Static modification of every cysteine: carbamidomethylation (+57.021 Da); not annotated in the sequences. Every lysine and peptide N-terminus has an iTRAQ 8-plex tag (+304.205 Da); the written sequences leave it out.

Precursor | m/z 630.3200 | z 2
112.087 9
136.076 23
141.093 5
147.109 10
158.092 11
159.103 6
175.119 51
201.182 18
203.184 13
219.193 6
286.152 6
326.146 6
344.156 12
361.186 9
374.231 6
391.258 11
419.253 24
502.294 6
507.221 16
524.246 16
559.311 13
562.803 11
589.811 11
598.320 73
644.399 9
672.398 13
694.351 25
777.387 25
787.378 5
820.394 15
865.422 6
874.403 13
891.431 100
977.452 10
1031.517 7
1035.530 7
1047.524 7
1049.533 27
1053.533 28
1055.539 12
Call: NM[+15.9949]GLYGER [99%]
Formula: C46[13C]7H86N15[15N]O17S | Monoisotopic mass: 1258.6283 Da | Share of listed intensity explained: 50% | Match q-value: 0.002 | Residues whose order the peaks leave open: G3-L4, G6-E7
Ion assignments:
112.087,Imm-R-NH3
136.076,Imm-Y
158.092,y1-NH3
175.119,y1
286.152,y2-H2O
344.156,y3-NH3
361.186,y3
391.258,a1
419.253,b1
502.294,b2-CH4SO
507.221,y4-NH3
524.246,y4
559.311,b3-CH4SO
598.320,precursor-CH4SO++
672.398,b4-CH4SO
694.351,y6
777.387,y7-CH4SO

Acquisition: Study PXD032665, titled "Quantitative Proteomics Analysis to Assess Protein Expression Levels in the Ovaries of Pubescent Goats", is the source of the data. Origin (species): Capra hircus. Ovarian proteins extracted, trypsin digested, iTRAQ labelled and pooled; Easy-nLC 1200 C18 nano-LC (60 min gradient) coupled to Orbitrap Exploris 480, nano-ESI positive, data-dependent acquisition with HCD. Sample details: strain: Anhui white goat; material: ovary; itraq mix: prepubertal and pubertal ovaries. Protease: trypsin.